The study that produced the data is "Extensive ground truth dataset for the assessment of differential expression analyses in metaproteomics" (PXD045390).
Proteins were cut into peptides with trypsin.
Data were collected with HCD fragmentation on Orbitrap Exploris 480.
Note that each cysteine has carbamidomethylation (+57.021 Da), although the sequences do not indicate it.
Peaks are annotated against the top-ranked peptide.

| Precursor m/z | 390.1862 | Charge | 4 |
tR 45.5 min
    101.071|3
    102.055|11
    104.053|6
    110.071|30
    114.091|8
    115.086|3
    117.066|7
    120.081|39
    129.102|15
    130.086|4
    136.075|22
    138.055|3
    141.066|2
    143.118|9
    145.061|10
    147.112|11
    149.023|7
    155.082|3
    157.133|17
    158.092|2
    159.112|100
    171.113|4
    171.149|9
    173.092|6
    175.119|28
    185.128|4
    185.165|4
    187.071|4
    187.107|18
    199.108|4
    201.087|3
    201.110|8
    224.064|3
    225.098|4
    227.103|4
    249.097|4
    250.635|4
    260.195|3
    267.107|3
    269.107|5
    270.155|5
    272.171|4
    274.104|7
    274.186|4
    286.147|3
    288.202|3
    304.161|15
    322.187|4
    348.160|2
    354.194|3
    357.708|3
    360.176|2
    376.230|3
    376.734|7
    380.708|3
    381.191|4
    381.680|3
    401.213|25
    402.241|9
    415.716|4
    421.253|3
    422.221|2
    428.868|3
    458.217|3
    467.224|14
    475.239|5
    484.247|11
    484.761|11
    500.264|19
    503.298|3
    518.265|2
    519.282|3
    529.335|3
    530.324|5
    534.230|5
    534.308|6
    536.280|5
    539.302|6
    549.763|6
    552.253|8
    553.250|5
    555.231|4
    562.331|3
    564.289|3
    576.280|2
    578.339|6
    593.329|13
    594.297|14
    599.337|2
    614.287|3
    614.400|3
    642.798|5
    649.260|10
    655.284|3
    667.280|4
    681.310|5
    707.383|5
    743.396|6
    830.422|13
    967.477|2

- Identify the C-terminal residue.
  R, that is, arginine.

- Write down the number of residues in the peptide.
  It has 14 residues.

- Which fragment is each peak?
  175.119  y1 +R
288.202  y2 +L
402.241  y3 +N
539.302  y4 +H
270.155  y4(2+)
743.396  y6 +GF
830.422  y7 +S
415.716  y7(2+)
967.477  y8 +H
484.247  y8(2+)
549.763  y9(2+) +M
614.287  y10(2+) +E
642.798  y11(2+) +G
428.868  y11(3+)
187.107  b2 +SV
158.092  y1-17
475.239  y8-18(2+)
159.112  a2
274.104  internal SGE
102.055  Imm-E
104.053  Imm-M
110.071  Imm-H
120.081  Imm-F

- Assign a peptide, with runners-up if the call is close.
  SVSGEMHSGFHNLR
How sure: 0.99

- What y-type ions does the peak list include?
  y1, y2, y3, y4, y6, y7, y8, y9, y10 and y11.

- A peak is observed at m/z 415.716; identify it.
  m/z 415.716 is due to y7(2+), that is, the last 7 residues (SGFHNLR), charge 2+.

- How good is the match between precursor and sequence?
  Expected m/z 390.1861; deviation +0.2 ppm.